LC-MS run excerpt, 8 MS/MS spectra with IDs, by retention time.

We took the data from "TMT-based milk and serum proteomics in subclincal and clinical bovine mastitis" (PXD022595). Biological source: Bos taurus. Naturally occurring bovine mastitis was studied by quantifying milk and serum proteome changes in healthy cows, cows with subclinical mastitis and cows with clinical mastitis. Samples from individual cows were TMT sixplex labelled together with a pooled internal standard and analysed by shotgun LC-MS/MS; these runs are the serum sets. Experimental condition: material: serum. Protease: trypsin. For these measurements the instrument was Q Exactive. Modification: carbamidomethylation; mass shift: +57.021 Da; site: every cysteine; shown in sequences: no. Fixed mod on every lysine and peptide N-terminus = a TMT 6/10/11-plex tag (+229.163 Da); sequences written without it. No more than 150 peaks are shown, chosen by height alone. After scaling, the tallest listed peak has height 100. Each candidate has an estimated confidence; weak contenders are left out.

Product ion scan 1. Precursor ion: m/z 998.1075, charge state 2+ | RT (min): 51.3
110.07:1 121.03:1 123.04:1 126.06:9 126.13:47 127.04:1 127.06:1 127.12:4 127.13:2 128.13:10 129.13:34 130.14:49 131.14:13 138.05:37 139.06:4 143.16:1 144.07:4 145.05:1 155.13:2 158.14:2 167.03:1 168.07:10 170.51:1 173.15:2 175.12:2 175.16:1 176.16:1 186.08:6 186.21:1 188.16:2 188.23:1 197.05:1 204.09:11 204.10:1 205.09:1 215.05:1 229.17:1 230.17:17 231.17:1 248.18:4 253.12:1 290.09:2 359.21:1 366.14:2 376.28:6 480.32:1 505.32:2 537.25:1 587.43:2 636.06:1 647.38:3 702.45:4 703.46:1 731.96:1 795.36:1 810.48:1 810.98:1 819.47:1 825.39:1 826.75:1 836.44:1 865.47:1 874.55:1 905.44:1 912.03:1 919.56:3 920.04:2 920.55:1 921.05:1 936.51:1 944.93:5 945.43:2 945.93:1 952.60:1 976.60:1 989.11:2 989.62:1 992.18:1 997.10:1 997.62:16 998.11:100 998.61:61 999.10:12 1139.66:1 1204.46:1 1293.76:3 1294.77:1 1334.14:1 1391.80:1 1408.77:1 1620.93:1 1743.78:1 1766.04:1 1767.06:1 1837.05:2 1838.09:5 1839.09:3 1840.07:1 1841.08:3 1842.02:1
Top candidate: KDKATCVEK
How sure: 98%
Modifications: only the fixed ones | Precursor mass error: -0.1 ppm | Cleavages seen: 6 of 8 | Residues the ladder does not order: T5-V7
Assigned peaks:
- tag reporter, 126.13
- tag reporter, 127.12
- tag reporter, 127.13
- tag reporter, 128.13
- tag reporter, 129.13
- tag reporter, 130.14
- tag reporter, 131.14
- cleaved tag, 230.17
- cleaved tag+i, 231.17
- y1, 376.28
- y2, 505.32
- b1, 587.43
- y7^2, 647.38
- b2, 702.45
- b2+i, 703.46
- b8^2, 810.48
- b8^2+i, 810.98
- y5, 865.47
- y6, 936.51
- prec-H2O^2, 989.11
- prec^2, 998.11
- prec^2+i, 998.61
- prec^2+2i, 999.10
- y7, 1293.76
- y8, 1408.77

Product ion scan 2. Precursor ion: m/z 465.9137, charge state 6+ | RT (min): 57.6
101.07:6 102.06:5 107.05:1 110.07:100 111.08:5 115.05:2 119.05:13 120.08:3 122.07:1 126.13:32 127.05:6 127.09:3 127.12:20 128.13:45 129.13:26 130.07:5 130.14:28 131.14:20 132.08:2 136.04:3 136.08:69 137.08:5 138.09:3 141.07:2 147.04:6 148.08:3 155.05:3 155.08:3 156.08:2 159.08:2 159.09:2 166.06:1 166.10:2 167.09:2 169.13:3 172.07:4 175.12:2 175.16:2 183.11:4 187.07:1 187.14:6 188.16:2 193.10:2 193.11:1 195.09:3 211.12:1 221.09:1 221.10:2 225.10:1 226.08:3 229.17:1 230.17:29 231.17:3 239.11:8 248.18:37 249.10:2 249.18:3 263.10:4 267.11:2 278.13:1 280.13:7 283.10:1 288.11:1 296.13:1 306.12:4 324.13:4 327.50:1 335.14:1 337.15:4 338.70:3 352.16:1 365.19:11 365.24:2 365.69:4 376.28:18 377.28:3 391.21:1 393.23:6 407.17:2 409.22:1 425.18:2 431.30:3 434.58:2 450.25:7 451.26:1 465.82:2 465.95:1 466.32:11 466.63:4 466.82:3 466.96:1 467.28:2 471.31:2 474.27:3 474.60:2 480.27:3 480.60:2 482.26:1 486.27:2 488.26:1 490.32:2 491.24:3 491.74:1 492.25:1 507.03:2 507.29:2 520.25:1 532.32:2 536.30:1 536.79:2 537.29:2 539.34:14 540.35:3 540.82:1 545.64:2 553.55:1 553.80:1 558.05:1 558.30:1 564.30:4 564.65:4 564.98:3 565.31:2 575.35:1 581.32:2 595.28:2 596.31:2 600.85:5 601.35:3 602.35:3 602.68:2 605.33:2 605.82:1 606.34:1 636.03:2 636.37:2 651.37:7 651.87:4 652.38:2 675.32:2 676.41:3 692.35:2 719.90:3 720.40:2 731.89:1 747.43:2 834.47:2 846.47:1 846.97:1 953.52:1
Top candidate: YGNQVGEHTLGPVHTHSAHYK
How sure: 99%
Modifications: only the fixed ones | Precursor mass error: -0.6 ppm | Cleavages seen: 12 of 20 | Residues the ladder does not order: V5-L10, G11-H14
Assigned peaks:
- immonium Q, 101.07
- immonium E, 102.06
- immonium H, 110.07
- immonium H+i, 111.08
- tag reporter, 126.13
- internal GP-CO, 127.09
- tag reporter, 127.12
- tag reporter, 128.13
- tag reporter, 129.13
- tag reporter, 130.14
- tag reporter, 131.14
- immonium Y, 136.08
- immonium Y+i, 137.08
- internal SA-H2O, 141.07
- internal GP, 155.08
- internal SA, 159.08
- internal GN, 172.07
- internal GE, 187.07
- internal HT-H2O, 221.10
- internal HS, 225.10
- cleaved tag, 230.17
- cleaved tag+i, 231.17
- internal HT, 239.11
- internal EH-H2O, 249.10
- internal EH, 267.11
- internal HSA-H2O, 278.13
- internal HSA, 296.13
- internal GEH-H2O, 306.12
- internal GEH, 324.13
- y3^2, 338.70
- a1, 365.24
- y1, 376.28
- y1+i, 377.28
- internal GPVH, 391.21
- b1, 393.23
- internal HTLG, 409.22
- internal GEHT, 425.18
- b2, 450.25
- b2+i, 451.26
- y6^2, 486.27
- y11^3, 488.26
- a3, 536.30
- y7^2, 536.79
- y7^2+i, 537.29
- y2, 539.34
- b3, 564.30
- y8-H2O^2, 596.31
- b4-NH3, 675.32
- b4, 692.35
- y11^2, 731.89
- y4, 747.43
- y5, 834.47
- y6-H2O, 953.52

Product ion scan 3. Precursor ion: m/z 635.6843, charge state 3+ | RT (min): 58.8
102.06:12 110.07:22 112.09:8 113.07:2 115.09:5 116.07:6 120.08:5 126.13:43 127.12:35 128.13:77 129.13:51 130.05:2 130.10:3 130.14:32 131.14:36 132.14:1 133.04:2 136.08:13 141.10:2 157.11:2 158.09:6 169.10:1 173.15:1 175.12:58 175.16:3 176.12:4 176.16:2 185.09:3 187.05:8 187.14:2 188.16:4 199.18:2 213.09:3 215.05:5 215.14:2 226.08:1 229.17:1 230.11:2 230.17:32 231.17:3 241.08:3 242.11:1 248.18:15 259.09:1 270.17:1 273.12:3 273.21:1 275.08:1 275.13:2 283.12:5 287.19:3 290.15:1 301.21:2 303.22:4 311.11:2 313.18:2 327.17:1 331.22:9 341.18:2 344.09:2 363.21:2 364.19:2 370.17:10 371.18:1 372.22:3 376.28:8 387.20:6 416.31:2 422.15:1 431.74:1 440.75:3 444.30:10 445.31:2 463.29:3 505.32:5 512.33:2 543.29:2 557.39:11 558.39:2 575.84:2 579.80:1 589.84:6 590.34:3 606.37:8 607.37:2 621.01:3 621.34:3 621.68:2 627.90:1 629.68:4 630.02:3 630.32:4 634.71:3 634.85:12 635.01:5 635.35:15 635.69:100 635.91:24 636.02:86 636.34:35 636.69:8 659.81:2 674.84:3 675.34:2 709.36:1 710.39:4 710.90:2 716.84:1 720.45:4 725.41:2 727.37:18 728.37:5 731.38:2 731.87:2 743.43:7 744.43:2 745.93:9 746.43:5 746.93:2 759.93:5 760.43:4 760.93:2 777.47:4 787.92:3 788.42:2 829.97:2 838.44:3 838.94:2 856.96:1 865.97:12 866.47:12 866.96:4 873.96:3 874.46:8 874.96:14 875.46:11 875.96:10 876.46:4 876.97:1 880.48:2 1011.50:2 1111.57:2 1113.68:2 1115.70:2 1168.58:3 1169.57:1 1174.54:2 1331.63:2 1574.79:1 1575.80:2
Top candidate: TIIYGSTGRPSGVPDR
How sure: 99%
Modifications: only the fixed ones | Precursor mass error: -0.4 ppm | Cleavages seen: 12 of 15 | Residues the ladder does not order: S6-R9
Assigned peaks:
- immonium R-NH3, 112.09
- tag reporter, 126.13
- tag reporter, 127.12
- tag reporter, 128.13
- tag reporter, 129.13
- tag reporter, 130.14
- tag reporter, 131.14
- tag reporter+i, 132.14
- immonium Y, 136.08
- y1-H2O, 157.11
- y1-NH3, 158.09
- y1, 175.12
- y1+i, 176.12
- internal PS, 185.09
- internal PD, 213.09
- cleaved tag, 230.17
- cleaved tag+i, 231.17
- internal PSG, 242.11
- y2-NH3, 273.12
- y2, 290.15
- a1, 303.22
- b1, 331.22
- internal PSGV, 341.18
- y7^2, 364.19
- y3-NH3, 370.17
- y3-NH3+i, 371.18
- y3, 387.20
- a2, 416.31
- b2, 444.30
- b2+i, 445.31
- y5, 543.29
- b3, 557.39
- b3+i, 558.39
- b9^2, 589.84
- b9^2+i, 590.34
- prec-H2O^3, 629.68
- prec-H2O^3+i, 630.02
- y6, 630.32
- prec^3, 635.69
- prec^3+i, 636.02
- y13^2, 674.84
- y13^2+i, 675.34
- y7-H2O, 709.36
- b12^2, 710.39
- b12^2+i, 710.90
- b4, 720.45
- y7, 727.37
- y7+i, 728.37
- y14^2, 731.38
- b13^2, 759.93
- b13^2+i, 760.43
- b13^2+2i, 760.93
- b5, 777.47
- y15^2, 787.92
- y15^2+i, 788.42
- b15-H2O^2, 856.96
- b15^2, 865.97
- b15^2+i, 866.47
- b15^2+2i, 866.96
- y13-NH3, 1331.63

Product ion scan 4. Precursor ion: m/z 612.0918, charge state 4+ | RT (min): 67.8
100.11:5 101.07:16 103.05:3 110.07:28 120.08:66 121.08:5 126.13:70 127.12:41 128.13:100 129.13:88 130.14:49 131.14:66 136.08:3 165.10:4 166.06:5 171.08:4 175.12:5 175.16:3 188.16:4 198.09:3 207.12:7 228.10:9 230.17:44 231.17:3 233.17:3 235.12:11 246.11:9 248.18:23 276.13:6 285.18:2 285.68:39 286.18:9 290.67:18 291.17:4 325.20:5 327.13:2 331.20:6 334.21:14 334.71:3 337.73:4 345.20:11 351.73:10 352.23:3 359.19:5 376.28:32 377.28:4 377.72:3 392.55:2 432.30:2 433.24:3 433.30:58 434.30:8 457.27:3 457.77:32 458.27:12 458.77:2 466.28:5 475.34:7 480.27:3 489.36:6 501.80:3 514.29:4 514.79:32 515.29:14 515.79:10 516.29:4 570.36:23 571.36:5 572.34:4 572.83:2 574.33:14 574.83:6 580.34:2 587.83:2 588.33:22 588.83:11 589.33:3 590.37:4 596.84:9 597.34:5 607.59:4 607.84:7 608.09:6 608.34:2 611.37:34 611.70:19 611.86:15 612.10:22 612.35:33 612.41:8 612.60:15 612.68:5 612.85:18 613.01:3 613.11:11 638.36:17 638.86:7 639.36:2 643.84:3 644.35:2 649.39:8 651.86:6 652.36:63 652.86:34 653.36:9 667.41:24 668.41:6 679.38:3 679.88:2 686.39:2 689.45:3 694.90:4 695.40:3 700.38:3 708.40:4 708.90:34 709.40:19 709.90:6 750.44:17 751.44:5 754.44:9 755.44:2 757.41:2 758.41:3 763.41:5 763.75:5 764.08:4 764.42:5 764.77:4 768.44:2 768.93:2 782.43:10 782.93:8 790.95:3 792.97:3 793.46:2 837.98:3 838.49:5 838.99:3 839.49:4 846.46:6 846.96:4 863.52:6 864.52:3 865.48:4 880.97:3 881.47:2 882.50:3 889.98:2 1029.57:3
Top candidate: DKPDNFQLFQSPHGK
How sure: 99%
Modifications: only the fixed ones | Precursor mass error: -1.6 ppm | Cleavages seen: 13 of 14 | Residues the ladder does not order: P3-D4
Assigned peaks:
- immonium Q, 101.07
- immonium H, 110.07
- immonium F, 120.08
- immonium F+i, 121.08
- tag reporter, 126.13
- tag reporter, 127.12
- tag reporter, 128.13
- tag reporter, 129.13
- tag reporter, 130.14
- tag reporter, 131.14
- internal PH-CO, 207.12
- cleaved tag, 230.17
- cleaved tag+i, 231.17
- internal PH, 235.12
- internal FQ, 276.13
- y3^2, 285.68
- y3^2+i, 286.18
- internal PDN, 327.13
- y4^2, 334.21
- y4^2+i, 334.71
- b1, 345.20
- b2^2, 351.73
- b2^2+i, 352.23
- y1, 376.28
- y1+i, 377.28
- y5^2, 377.72
- y6-NH3^2, 433.24
- y2, 433.30
- y2+i, 434.30
- b4^2, 457.77
- b4^2+i, 458.27
- b4^2+2i, 458.77
- b5^2, 514.79
- b5^2+i, 515.29
- b5^2+2i, 515.79
- b5^2+3i, 516.29
- y3, 570.36
- y3+i, 571.36
- b6^2, 588.33
- b6^2+i, 588.83
- b6^2+2i, 589.33
- prec-H2O^4, 607.59
- prec-NH3^4, 607.84
- prec-NH3^4+i, 608.09
- prec-NH3^4+2i, 608.34
- b7-NH3^2, 643.84
- b7-NH3^2+i, 644.35
- b7^2, 652.36
- b7^2+i, 652.86
- b7^2+2i, 653.36
- y4, 667.41
- y4+i, 668.41
- b8-NH3^2, 700.38
- b8^2, 708.90
- b8^2+i, 709.40
- b8^2+2i, 709.90
- y5, 754.44
- y5+i, 755.44
- y11-H2O^2, 757.41
- b9^2, 782.43
- b9^2+i, 782.93
- b10^2, 846.46
- b10^2+i, 846.96
- y6-NH3, 865.48
- b11-H2O^2, 880.97
- b11-H2O^2+i, 881.47
- y6, 882.50
- b11^2, 889.98
- y7, 1029.57

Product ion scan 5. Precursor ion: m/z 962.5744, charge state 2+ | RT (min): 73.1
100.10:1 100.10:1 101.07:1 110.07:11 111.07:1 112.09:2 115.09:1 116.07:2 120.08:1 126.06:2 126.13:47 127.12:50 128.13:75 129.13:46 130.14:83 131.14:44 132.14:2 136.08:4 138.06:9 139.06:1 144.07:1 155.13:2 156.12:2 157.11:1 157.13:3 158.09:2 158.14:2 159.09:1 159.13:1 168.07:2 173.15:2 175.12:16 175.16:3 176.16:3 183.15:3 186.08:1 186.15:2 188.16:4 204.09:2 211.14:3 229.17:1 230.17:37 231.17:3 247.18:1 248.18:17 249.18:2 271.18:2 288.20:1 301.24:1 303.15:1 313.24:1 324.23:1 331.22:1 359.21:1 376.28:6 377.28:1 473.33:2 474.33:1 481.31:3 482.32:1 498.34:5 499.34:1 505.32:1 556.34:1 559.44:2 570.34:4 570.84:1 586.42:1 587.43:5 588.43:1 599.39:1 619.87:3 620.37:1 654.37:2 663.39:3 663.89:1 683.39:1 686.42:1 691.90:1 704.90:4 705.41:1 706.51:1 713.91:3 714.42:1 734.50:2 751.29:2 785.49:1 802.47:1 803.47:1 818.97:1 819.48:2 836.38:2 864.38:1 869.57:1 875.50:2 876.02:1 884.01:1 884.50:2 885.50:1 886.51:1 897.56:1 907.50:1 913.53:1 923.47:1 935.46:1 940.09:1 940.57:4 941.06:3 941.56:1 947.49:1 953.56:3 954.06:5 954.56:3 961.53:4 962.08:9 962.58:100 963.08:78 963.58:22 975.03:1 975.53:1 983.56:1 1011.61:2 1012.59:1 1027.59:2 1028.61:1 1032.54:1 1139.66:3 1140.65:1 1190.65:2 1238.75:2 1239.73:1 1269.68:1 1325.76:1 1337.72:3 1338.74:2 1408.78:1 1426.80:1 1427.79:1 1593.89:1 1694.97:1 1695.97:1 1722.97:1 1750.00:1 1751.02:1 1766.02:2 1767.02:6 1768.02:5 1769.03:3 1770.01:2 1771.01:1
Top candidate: KFYNQVSTPLLR
How sure: 99%
Modifications: only the fixed ones | Precursor mass error: -0.3 ppm | Cleavages seen: 10 of 11 | Residues the ladder does not order: P9-L10
Assigned peaks:
- immonium Q, 101.07
- immonium R-NH3, 112.09
- immonium F, 120.08
- tag reporter, 126.13
- tag reporter, 127.12
- tag reporter, 128.13
- tag reporter, 129.13
- tag reporter, 130.14
- tag reporter, 131.14
- tag reporter+i, 132.14
- immonium Y, 136.08
- y1-H2O, 157.11
- y1-NH3, 158.09
- y1, 175.12
- cleaved tag, 230.17
- cleaved tag+i, 231.17
- y2-NH3, 271.18
- y2, 288.20
- internal PLL, 324.23
- y4-NH3, 481.31
- y4-NH3+i, 482.32
- y4, 498.34
- y4+i, 499.34
- a1, 559.44
- b1, 587.43
- b1+i, 588.43
- y5, 599.39
- b6^2, 619.87
- b6^2+i, 620.37
- b7-H2O^2, 654.37
- b7^2, 663.39
- b7^2+i, 663.89
- y6, 686.42
- b8-H2O^2, 704.90
- b8-H2O^2+i, 705.41
- a2, 706.51
- b8^2, 713.91
- b2, 734.50
- y7, 785.49
- b10^2, 818.97
- b10^2+i, 819.48
- a3, 869.57
- b11^2, 875.50
- b3, 897.56
- y8, 913.53
- prec-H2O^2, 953.56
- prec-NH3^2, 954.06
- prec-NH3^2+i, 954.56
- prec^2, 962.58
- prec^2+i, 963.08
- prec^2+2i, 963.58
- b4, 1011.61
- y9, 1027.59
- b5, 1139.66
- y10, 1190.65
- b6, 1238.75
- b7, 1325.76
- y11, 1337.72
- y11+i, 1338.74
- b8-H2O, 1408.78
- b8, 1426.80
- b8+i, 1427.79
- b11, 1750.00
- b11+i, 1751.02

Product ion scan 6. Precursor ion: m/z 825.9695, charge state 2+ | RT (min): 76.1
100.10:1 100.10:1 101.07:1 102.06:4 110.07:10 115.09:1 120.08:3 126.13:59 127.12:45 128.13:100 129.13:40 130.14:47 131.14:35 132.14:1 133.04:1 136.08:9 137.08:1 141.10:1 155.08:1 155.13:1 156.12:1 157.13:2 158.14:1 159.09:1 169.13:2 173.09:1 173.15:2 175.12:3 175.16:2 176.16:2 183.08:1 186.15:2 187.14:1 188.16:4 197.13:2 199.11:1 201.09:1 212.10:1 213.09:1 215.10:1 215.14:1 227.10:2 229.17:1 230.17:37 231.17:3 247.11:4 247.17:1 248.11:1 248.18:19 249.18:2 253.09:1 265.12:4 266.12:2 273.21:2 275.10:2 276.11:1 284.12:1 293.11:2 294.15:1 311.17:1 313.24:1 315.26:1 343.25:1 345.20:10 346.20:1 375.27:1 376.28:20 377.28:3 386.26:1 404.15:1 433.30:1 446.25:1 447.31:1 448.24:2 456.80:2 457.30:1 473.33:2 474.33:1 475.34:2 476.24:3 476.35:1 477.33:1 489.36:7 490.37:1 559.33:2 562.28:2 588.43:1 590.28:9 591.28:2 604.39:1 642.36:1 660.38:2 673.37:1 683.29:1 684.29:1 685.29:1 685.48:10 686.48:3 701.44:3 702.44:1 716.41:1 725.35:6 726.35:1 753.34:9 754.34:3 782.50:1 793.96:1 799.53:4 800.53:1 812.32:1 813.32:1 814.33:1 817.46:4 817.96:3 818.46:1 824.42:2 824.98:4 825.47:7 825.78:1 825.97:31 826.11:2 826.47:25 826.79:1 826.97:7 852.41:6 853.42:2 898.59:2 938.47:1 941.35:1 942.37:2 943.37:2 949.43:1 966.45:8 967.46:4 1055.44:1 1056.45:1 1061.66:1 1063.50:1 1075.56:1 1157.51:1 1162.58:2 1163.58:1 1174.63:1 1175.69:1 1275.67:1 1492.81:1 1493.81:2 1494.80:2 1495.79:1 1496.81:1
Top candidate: DMNYVNPVIK
How sure: 99%
Modifications: only the fixed ones | Precursor mass error: +1.7 ppm | Cleavages seen: 9 of 9 | Residues the ladder does not order: none
Assigned peaks:
- tag reporter, 126.13
- tag reporter, 127.12
- tag reporter, 128.13
- tag reporter, 129.13
- tag reporter, 130.14
- tag reporter, 131.14
- tag reporter+i, 132.14
- immonium Y, 136.08
- immonium Y+i, 137.08
- cleaved tag, 230.17
- cleaved tag+i, 231.17
- internal VNP, 311.17
- b1, 345.20
- b1+i, 346.20
- y1, 376.28
- y1+i, 377.28
- a2, 448.24
- b2, 476.24
- y2, 489.36
- a3, 562.28
- y3, 588.43
- b3, 590.28
- b3+i, 591.28
- y4, 685.48
- y4+i, 686.48
- a4, 725.35
- a4+i, 726.35
- b4, 753.34
- b4+i, 754.34
- y5-NH3, 782.50
- y5, 799.53
- y5+i, 800.53
- prec-NH3^2, 817.46
- prec-NH3^2+i, 817.96
- prec-NH3^2+2i, 818.46
- a5, 824.42
- prec^2, 825.97
- prec^2+i, 826.47
- prec^2+2i, 826.97
- b5, 852.41
- b5+i, 853.42
- y6, 898.59
- a6, 938.47
- b6-NH3, 949.43
- b6, 966.45
- b6+i, 967.46
- y7, 1061.66
- b7, 1063.50
- b8, 1162.58
- b8+i, 1163.58
- b9, 1275.67

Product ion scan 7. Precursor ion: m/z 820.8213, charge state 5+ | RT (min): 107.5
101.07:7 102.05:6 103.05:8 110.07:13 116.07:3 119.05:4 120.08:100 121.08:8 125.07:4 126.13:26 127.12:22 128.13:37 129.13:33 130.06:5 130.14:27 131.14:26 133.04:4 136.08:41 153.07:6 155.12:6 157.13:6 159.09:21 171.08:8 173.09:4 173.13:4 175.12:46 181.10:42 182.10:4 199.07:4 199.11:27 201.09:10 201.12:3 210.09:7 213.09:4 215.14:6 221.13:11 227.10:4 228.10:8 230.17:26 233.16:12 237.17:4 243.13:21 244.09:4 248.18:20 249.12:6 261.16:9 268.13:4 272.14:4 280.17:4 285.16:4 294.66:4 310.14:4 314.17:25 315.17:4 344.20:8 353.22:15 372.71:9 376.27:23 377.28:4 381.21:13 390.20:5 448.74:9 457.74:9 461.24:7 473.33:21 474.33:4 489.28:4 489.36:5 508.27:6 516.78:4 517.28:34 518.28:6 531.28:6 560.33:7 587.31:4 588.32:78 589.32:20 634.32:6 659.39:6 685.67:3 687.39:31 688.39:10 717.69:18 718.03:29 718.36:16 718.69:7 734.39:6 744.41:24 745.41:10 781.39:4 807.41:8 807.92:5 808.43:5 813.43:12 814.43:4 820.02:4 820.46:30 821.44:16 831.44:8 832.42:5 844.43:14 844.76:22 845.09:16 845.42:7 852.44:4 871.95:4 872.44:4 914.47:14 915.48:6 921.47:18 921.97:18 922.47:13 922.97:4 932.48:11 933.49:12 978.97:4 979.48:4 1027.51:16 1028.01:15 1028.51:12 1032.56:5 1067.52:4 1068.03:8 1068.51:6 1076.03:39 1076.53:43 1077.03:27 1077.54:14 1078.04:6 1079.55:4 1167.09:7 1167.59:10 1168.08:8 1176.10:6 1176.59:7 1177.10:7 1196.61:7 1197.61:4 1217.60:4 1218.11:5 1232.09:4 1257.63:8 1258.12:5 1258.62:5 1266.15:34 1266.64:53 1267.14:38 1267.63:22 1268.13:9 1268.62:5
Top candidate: GTEAVGSTFLEAIPM(+15.99)SLPPDVEFNRPFLCILYDR
How sure: 90%
Modifications: oxidation on M15 | Precursor mass error: +1.5 ppm | Cleavages seen: 14 of 33 | Residues the ladder does not order: G1-E3, L10-M15, S16-L17, P19-D20, V21-E22, F23-R25, P26-D33
Assigned peaks:
- immonium E, 102.05
- immonium F, 120.08
- immonium F+i, 121.08
- tag reporter, 126.13
- tag reporter, 127.12
- tag reporter, 128.13
- tag reporter, 129.13
- tag reporter, 130.14
- tag reporter, 131.14
- immonium C(cam), 133.04
- immonium Y, 136.08
- internal EA-CO, 173.09
- internal SL-CO, 173.13
- y1, 175.12
- internal EA, 201.09
- internal SL, 201.12
- internal PD, 213.09
- internal LE-CO, 215.14
- internal TF-CO, 221.13
- cleaved tag, 230.17
- internal FL-CO, 233.16
- internal LE, 243.13
- internal TF, 249.12
- internal FL, 261.16
- y2-H2O, 272.14
- internal PPD, 310.14
- internal LEA, 314.17
- internal LEA+i, 315.17
- internal FLE, 390.20
- internal FLEA, 461.24
- b3, 517.28
- b3+i, 518.28
- a4, 560.33
- b4, 588.32
- b4+i, 589.32
- a5, 659.39
- b5, 687.39
- b5+i, 688.39
- y17^3, 717.69
- y17^3+i, 718.03
- y17^3+2i, 718.36
- y17^3+3i, 718.69
- b6, 744.41
- b6+i, 745.41
- y12^2, 807.41
- y12^2+i, 807.92
- b7-H2O, 813.43
- b7-H2O+i, 814.43
- b7, 831.44
- b8-H2O, 914.47
- b8-H2O+i, 915.48
- y14^2, 921.47
- y14^2+i, 921.97
- y14^2+2i, 922.47
- y14^2+3i, 922.97
- b8, 932.48
- b8+i, 933.49
- y16^2, 1027.51
- y16^2+i, 1028.01
- y16^2+2i, 1028.51
- y17-NH3^2, 1067.52
- y17-NH3^2+i, 1068.03
- y17^2, 1076.03
- y17^2+i, 1076.53
- y17^2+2i, 1077.03
- y17^2+3i, 1077.54
- b9, 1079.55
- y19-H2O^2, 1167.09
- y19-H2O^2+i, 1167.59
- y19-H2O^2+2i, 1168.08
- y19^2, 1176.10
- y9, 1196.61
- y9+i, 1197.61

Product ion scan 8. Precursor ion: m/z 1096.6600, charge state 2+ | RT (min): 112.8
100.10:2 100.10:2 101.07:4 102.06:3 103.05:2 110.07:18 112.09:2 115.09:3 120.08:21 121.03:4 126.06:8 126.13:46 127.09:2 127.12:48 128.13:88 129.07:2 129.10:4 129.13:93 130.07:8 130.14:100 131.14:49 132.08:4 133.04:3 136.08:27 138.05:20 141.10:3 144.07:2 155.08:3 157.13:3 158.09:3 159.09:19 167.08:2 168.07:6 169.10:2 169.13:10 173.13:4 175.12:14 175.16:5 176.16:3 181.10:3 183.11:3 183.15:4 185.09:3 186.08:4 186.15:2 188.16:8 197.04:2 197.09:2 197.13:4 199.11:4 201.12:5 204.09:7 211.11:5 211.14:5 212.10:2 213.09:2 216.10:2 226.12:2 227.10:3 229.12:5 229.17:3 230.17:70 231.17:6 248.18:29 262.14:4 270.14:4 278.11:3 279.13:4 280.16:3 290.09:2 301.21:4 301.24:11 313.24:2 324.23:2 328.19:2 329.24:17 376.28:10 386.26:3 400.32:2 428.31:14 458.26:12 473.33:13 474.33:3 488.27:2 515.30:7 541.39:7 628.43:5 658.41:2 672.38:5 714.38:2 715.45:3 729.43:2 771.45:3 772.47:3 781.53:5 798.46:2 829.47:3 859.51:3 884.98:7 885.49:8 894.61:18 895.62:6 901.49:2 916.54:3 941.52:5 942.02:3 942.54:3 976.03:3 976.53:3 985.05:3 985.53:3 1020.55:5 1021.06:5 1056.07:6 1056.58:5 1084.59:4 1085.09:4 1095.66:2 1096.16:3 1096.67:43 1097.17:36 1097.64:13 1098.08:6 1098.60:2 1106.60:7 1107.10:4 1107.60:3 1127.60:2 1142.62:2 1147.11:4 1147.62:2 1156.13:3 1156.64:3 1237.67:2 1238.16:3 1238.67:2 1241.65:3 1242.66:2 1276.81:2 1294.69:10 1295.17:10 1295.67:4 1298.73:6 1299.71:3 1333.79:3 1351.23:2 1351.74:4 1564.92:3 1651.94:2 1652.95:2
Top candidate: VVLSSGSGPGLDLPLILGLR
How sure: 99%
Modifications: only the fixed ones | Precursor mass error: -4.0 ppm | Cleavages seen: 11 of 19 | Residues the ladder does not order: P9-D12, P14-L19
Assigned peaks:
- immonium R-NH3, 112.09
- tag reporter, 126.13
- tag reporter, 127.12
- tag reporter, 128.13
- tag reporter, 129.13
- tag reporter, 130.14
- tag reporter, 131.14
- y1-NH3, 158.09
- y1, 175.12
- cleaved tag, 230.17
- cleaved tag+i, 231.17
- a1, 301.24
- b1, 329.24
- a2, 400.32
- b2, 428.31
- b3, 541.39
- b4, 628.43
- y13-H2O^2, 658.41
- b5, 715.45
- b6, 772.47
- y7, 781.53
- b7, 859.51
- y8, 894.61
- y8+i, 895.62
- b8, 916.54
- prec^2, 1096.67
- prec^2+i, 1097.17
- y12, 1276.81
- b12, 1298.73
- y13, 1333.79
- y16, 1564.92
- y17, 1651.94
- y17+i, 1652.95